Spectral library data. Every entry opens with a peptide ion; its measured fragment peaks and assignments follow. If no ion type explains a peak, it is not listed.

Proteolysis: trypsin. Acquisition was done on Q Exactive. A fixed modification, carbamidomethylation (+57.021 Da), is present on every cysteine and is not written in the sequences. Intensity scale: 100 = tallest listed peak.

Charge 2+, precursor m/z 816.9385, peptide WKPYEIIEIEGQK
mass_to_charge=129.103 abundance=100 id=y1-18
mass_to_charge=130.086 abundance=7 id=y1-17
mass_to_charge=136.076 abundance=12 id=imm(Y)
mass_to_charge=147.113 abundance=7 id=y1
mass_to_charge=159.092 abundance=56 id=imm(W)
mass_to_charge=258.145 abundance=6 id=y2-17
mass_to_charge=298.156 abundance=74 id=b2-17
mass_to_charge=315.180 abundance=7 id=b2
mass_to_charge=332.195 abundance=18 id=y3
mass_to_charge=356.218 abundance=5 id=int. EII
mass_to_charge=390.166 abundance=55 id=int. PYE
mass_to_charge=406.196 abundance=4 id=int. YEI
mass_to_charge=443.228 abundance=5 id=y4-18
mass_to_charge=461.236 abundance=15 id=y4
mass_to_charge=485.258 abundance=5 id=int. EIIE
mass_to_charge=503.252 abundance=39 id=int. PYEI
mass_to_charge=574.323 abundance=15 id=y5
mass_to_charge=616.334 abundance=10 id=int. PYEII
mass_to_charge=685.351 abundance=3 id=y6-18
mass_to_charge=703.362 abundance=10 id=y6
mass_to_charge=745.381 abundance=24 id=int. PYEIIE
mass_to_charge=929.527 abundance=9 id=y8
mass_to_charge=1058.567 abundance=18 id=y9
mass_to_charge=1221.629 abundance=7 id=y10
mass_to_charge=1318.692 abundance=56 id=y11
Chance of being right: 0.99

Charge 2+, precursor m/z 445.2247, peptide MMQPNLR
mass_to_charge=104.054 abundance=43 id=imm(M)
mass_to_charge=112.087 abundance=2 id=imm(R-17)
mass_to_charge=158.093 abundance=3 id=y1-17
mass_to_charge=175.119 abundance=21 id=y1
mass_to_charge=200.140 abundance=4 id=int. NL-28
mass_to_charge=212.104 abundance=14 id=int. PN
mass_to_charge=228.135 abundance=2 id=int. NL
mass_to_charge=235.094 abundance=24 id=a2
mass_to_charge=260.106 abundance=5 id=int. MQ
mass_to_charge=263.089 abundance=4 id=b2
mass_to_charge=271.177 abundance=4 id=y2-17
mass_to_charge=288.204 abundance=4 id=y2
mass_to_charge=325.188 abundance=4 id=int. PNL
mass_to_charge=385.221 abundance=10 id=y3-17
mass_to_charge=402.248 abundance=5 id=y3
mass_to_charge=453.246 abundance=1 id=int. QPNL
mass_to_charge=482.273 abundance=13 id=y4-17
mass_to_charge=499.301 abundance=100 id=y4
mass_to_charge=610.335 abundance=23 id=y5-17
mass_to_charge=627.359 abundance=32 id=y5
mass_to_charge=741.373 abundance=3 id=y6-17
mass_to_charge=758.398 abundance=25 id=y6
Chance of being right: 0.99

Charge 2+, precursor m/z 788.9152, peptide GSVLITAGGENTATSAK
mass_to_charge=129.103 abundance=8 id=y1-18
mass_to_charge=130.087 abundance=5 id=y1-17
mass_to_charge=145.098 abundance=5 id=int. TA-28
mass_to_charge=147.113 abundance=12 id=y1
mass_to_charge=173.092 abundance=4 id=int. TA
mass_to_charge=185.165 abundance=3 id=int. VL-28
mass_to_charge=187.144 abundance=4 id=int. IT-28
mass_to_charge=199.181 abundance=13 id=int. LI-28
mass_to_charge=200.140 abundance=8 id=y2-18
mass_to_charge=201.123 abundance=4 id=y2-17
mass_to_charge=213.160 abundance=6 id=int. VL
mass_to_charge=215.140 abundance=7 id=int. IT
mass_to_charge=216.098 abundance=5 id=int. NT
mass_to_charge=218.151 abundance=5 id=y2
mass_to_charge=226.119 abundance=100 id=b3-18
mass_to_charge=227.176 abundance=8 id=int. LI
mass_to_charge=244.093 abundance=5 id=int. EN
mass_to_charge=244.130 abundance=65 id=b3
mass_to_charge=287.136 abundance=4 id=int. NTA
mass_to_charge=305.183 abundance=12 id=y3
mass_to_charge=329.218 abundance=15 id=a4
mass_to_charge=339.205 abundance=8 id=b4-18
mass_to_charge=357.214 abundance=32 id=b4
mass_to_charge=406.230 abundance=22 id=y4
mass_to_charge=477.269 abundance=15 id=y5
mass_to_charge=578.315 abundance=11 id=y6
mass_to_charge=692.361 abundance=13 id=y7
mass_to_charge=821.396 abundance=4 id=y8
mass_to_charge=878.425 abundance=14 id=y9
mass_to_charge=935.444 abundance=54 id=y10
mass_to_charge=1006.483 abundance=32 id=y11
mass_to_charge=1107.533 abundance=67 id=y12
mass_to_charge=1220.616 abundance=20 id=y13
Chance of being right: 0.99